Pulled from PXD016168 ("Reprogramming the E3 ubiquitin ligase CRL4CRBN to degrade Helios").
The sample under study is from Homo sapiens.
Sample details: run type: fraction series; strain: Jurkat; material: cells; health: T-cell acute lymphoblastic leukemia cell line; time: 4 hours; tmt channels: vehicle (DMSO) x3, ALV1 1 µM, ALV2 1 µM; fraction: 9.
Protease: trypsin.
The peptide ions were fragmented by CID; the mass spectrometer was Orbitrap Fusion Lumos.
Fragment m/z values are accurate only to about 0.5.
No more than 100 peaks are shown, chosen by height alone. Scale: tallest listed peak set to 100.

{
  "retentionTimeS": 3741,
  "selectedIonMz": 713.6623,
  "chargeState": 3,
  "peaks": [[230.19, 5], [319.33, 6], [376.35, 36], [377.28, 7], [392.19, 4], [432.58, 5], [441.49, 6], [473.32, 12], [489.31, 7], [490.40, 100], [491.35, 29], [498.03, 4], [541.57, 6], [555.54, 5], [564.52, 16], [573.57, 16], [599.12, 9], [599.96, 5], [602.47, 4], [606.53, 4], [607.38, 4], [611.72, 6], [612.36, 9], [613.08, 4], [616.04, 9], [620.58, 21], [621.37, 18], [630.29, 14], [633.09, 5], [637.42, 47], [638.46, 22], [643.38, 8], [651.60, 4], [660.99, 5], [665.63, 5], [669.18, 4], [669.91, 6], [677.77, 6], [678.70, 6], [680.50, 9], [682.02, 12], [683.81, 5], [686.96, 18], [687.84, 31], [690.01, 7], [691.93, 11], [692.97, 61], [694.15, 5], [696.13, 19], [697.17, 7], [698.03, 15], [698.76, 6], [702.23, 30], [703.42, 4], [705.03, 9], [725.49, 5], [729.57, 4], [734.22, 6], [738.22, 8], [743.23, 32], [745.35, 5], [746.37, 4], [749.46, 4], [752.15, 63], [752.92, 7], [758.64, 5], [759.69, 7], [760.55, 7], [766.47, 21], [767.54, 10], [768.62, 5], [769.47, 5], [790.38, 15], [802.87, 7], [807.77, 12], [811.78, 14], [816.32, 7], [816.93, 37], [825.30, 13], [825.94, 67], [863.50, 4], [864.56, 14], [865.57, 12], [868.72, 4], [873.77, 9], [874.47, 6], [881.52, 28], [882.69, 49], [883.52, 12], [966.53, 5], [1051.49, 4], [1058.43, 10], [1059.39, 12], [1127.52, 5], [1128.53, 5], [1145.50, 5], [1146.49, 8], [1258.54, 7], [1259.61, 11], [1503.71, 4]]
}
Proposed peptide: DTFEHDPSESIDEFNK[TMT6plex] - firm
Calculated monoisotopic mass: 2137.9643 Da | Precursor error: +0.4 ppm | Explained intensity: 43% | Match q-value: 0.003 | From protein: Bcl-2-associated transcription factor 1 (BCLAF1, Q9NYF8) | Organism: Homo sapiens | Observed mass: 2137.965 Da | Order taken from the database: D1-H5, P7-E9
Fragment matches: 490.40 = y(2); 752.15 = b(13)²⁺; 882.69 = b(15)²⁺; 637.42 = y(3); 376.35 = y(1); 491.35 = y(2) 13C; 881.52 = y(5); 638.46 = y(3) 13C; 766.47 = y(4); 564.52 = b(10)-H2O²⁺; 573.57 = b(10)²⁺; 698.03 = y(10)²⁺; 864.56 = y(5)-NH3; 630.29 = b(5); 825.30 = b(14)²⁺ or b(7)-NH3; 473.32 = y(2)-NH3; 767.54 = y(4) 13C; 1058.43 = b(9); 612.36 = b(5)-H2O; 377.28 = y(1) 13C; 1258.54 = b(11); 319.33 = y(3)²⁺; 745.35 = b(6); 1145.50 = b(10); 749.46 = y(4)-NH3; 863.50 = y(5)-H2O